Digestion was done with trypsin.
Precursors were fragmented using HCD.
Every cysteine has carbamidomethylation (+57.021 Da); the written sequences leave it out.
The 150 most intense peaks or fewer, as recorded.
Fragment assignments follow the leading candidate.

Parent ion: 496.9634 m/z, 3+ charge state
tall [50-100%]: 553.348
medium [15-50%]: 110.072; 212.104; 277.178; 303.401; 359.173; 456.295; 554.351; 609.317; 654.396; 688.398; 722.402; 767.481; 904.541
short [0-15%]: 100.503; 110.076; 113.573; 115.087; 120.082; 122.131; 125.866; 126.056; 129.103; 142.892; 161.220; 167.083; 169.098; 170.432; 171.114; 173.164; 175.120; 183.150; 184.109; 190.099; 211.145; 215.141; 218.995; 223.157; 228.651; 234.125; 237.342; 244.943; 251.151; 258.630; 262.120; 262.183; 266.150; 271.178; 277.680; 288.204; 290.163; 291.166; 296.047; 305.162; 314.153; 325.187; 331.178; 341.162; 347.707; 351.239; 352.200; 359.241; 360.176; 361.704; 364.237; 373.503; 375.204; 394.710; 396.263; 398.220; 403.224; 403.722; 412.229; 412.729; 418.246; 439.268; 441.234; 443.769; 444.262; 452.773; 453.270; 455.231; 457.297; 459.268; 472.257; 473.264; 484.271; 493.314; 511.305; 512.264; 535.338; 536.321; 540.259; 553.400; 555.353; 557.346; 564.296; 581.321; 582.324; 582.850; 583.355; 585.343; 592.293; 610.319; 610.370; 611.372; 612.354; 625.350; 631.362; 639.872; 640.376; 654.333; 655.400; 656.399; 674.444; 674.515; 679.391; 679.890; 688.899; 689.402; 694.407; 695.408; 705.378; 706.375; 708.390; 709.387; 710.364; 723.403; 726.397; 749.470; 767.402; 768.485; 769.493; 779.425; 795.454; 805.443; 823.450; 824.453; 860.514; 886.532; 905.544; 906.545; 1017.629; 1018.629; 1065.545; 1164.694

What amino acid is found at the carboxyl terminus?
R = arginine.

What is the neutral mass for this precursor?
1487.868 Da, from (m/z − 1.00728) × 3.

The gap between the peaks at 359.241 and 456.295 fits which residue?
A gap of 97.054 fits proline (P), residue mass 97.053.

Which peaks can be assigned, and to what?
110.07: imm H; 120.08: imm F; 169.10: internal-PA; 175.12: y1; 183.15: a2; 184.11: internal-PN-CO; 211.15: b2; 212.10: internal-PN; 215.14: internal-LT; 223.16: internal-LH-CO; 228.65: y4²⁺; 234.13: internal-NF-CO; 251.15: internal-LH; 262.12: internal-NF; 266.15: internal-PPA; 271.18: y2-NH3; 277.18: y5²⁺; 277.68: y5²⁺ 13C; 288.20: y2; 325.19: b3; 352.20: internal-HLT; 359.17: internal-PNF; 359.24: y3; 360.18: internal-PNF 13C; 361.70: b6²⁺; 364.24: internal-LHL; 375.20: internal-NFL; 398.22: internal-FLH; 418.25: b7²⁺; 439.27: y4-NH3; 443.77: y8-H2O²⁺; 444.26: y8-NH3²⁺; 452.77: y8²⁺; 453.27: y8²⁺ 13C; 455.23: b4-NH3; 456.30: y4; 457.30: y4 13C; 459.27: y12³⁺; 472.26: b4; 473.26: b4 13C; 511.31: internal-FLHL; 512.26: internal-NFLH; 536.32: y5-NH3; 553.35: y5; 554.35: y5 13C; 555.35: y5 13C2; 557.35: a5; 582.85: y10²⁺; 583.36: y10²⁺ 13C; 585.34: b5; 609.32: internal-PNFLH; 610.32: internal-PNFLH 13C; 631.36: y11-NH3²⁺; 639.87: y11²⁺; 640.38: y11²⁺ 13C; 654.40: y6; 655.40: y6 13C; 656.40: y6 13C2; 679.39: y12-H2O²⁺; 679.89: y12-H2O²⁺ 13C; 688.40: y12²⁺; 688.90: y12²⁺ 13C; 689.40: y12²⁺ 13C2; 694.41: a6; 695.41: a6 13C; 705.38: b6-NH3; 706.38: b6-NH3 13C; 722.40: b6; 723.40: b6 13C; 749.47: y7-H2O; 767.48: y7; 768.49: y7 13C; 769.49: y7 13C2; 886.53: y8-H2O; 904.54: y8; 905.54: y8 13C; 906.55: y8 13C2; 1017.63: y9; 1018.63: y9 13C; 1164.69: y10

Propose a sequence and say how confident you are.
IPNFLHLTPPAIR (prob. 0.99)